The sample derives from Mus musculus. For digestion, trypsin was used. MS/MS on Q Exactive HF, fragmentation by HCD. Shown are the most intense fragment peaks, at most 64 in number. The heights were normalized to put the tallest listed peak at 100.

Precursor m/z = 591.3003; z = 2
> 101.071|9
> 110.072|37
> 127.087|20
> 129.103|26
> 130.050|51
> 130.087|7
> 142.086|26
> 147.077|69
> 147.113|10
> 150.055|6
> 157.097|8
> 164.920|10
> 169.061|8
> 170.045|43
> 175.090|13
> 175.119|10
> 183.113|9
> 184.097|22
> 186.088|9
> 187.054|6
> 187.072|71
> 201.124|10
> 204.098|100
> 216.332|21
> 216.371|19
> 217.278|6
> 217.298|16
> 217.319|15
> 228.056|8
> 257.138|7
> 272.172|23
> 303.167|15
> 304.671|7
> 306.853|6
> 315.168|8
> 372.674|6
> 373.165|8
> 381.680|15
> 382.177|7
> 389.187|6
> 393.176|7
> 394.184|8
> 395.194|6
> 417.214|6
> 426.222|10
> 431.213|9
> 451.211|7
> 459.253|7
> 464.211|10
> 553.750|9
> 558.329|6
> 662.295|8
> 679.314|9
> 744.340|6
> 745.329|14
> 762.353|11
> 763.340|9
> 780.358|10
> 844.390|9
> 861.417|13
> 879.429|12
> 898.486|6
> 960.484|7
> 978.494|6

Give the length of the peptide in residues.
Its length is 10 residues.

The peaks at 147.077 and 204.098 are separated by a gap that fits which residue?
A residue mass of 57.021, that of glycine (G), matches the observed gap of 57.021.

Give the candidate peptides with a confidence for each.
QQHGK(+100.02)TVVGQ (90%)

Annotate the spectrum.
147.077 is y1; 204.098 is y2; 303.167 is y3; 394.184 is b3; 451.211 is b4; 679.314 is b5; 780.358 is b6; 879.429 is b7; 978.494 is b8; 130.050 is y1-17; 186.088 is y2-18; 187.072 is y2-17; 662.295 is b5-17; 762.353 is b6-18; 763.340 is b6-17; 381.680 is b6-18^2+; 382.177 is b6-17^2+; 861.417 is b7-18; 431.213 is b7-18^2+; 960.484 is b8-18; 101.071 is a1; 129.103 is int VG-28; 157.097 is int VG; 183.113 is int TV-18; 201.124 is int TV; 110.072 is imm H

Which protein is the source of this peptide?
Citrate synthase, mitochondrial (Cs, Q9CZU6), residues 53 to 62.